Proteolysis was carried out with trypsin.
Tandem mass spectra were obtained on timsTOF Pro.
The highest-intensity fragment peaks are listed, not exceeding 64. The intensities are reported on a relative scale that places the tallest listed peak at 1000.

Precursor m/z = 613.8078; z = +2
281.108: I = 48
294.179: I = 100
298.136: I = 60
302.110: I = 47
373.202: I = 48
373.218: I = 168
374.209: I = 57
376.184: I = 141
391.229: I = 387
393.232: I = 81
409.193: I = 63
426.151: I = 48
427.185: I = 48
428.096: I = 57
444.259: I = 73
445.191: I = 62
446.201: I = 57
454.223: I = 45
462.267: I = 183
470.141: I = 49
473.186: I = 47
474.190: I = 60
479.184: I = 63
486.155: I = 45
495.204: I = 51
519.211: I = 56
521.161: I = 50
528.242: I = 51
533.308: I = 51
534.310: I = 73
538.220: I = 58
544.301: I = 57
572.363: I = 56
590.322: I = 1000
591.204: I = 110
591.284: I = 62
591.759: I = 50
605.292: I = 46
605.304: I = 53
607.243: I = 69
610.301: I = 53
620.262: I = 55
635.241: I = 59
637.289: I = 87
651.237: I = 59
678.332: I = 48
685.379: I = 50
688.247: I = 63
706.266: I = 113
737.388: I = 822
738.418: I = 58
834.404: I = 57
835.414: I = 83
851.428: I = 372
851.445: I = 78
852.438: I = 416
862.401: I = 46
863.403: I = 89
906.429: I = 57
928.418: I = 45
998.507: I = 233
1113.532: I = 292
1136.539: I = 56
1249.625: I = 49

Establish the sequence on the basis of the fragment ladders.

With a charge of 2+, the precursor at m/z 613.8078 amounts to 1225.601 Da as a neutral molecule.

Starting from water plus a proton (19.018), the y series reads from the C-terminus:
y2 294.179: +275.161 = a gap consistent with F + K
y3 391.229: +97.050 = P
y4 462.267: +71.038 = A
y5 533.308: +71.041 = A
y6 590.322: +57.014 = G
y7 737.388: +147.066 = F
y8 851.445: +114.057 = N
y9 998.507: +147.062 = F
y10 1113.532: +115.025 = D
Final y -> MH+: 113.08 = L/I

Stepping through the b ions from the N-terminus, beginning from a proton (1.007):
b? 376.184: +375.177 = unidentified residues
b? 637.289: +261.105 = a gap consistent with F + N

Putting the steps together: LDFNFGAAP<gap 275.161>. This is not a full sequence. L = Leu or Ile.

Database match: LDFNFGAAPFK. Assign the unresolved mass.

275.161 = FK (calculated 275.163)
The peptide's calculated mass is 1225.613 Da.

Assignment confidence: 99%
Fragment matches: {"y(2)": 294.179, "y(3)-H2O": 373.218, "y(3)-NH3": 374.209, "b(3)": 376.184, "y(3)": 391.229, "y(4)-H2O": 444.259, "y(4)": 462.267, "y(5)": 533.308, "y(6)": 590.322, "precursor-NH3++": 605.304, "b(5)-NH3": 620.262, "b(5)": 637.289, "y(7)": 737.388, "y(8)-NH3": 834.404, "y(8)": 851.445, "y(9)": 998.507, "y(10)": 1113.532}